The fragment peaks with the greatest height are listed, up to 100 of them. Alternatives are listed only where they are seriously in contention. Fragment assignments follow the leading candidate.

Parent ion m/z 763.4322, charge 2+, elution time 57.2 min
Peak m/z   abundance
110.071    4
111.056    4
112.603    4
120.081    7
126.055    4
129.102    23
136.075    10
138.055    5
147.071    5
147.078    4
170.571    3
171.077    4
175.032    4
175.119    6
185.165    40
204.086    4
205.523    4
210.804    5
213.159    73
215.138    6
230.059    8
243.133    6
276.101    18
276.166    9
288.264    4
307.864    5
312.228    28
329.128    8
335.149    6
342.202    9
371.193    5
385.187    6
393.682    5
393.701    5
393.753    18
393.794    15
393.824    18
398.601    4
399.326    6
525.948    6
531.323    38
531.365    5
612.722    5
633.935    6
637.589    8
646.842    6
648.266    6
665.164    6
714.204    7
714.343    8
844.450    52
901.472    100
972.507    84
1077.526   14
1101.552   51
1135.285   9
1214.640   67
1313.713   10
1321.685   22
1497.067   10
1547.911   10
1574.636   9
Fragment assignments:
* 175.119 = y1
* 185.165 = a2
* 213.159 = b2
* 215.138 = int LE-CO
* 243.133 = int LE
* 312.228 = b3
* 342.202 = int VLE
* 371.193 = int LEAG
* 531.323 = y5
* 844.450 = y8
* 901.472 = y9
* 972.507 = y10
* 1101.552 = y11
* 1214.640 = y12
* 1313.713 = y13
Putative IDs:
  VLVLEAGPTDVGISR | 0.99
Mods: none; Calculated mass: 1524.8512 Da; Share of listed intensity explained: 61%; Bonds covered: 8 of 14; From protein: Choline dehydrogenase (A0A5K4F0H9); Species: Schistosoma mansoni; Observed mass: 1524.850 Da; Order not shown by the fragments: V1-L2, P8-D10, V11-S14

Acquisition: The sample is from Schistosoma mansoni. Experimental condition: material: esophageal fragment of adult worm; time: adult, 45 days after mouse infection. The digesting enzyme was trypsin. MS/MS acquired on Q Exactive HF.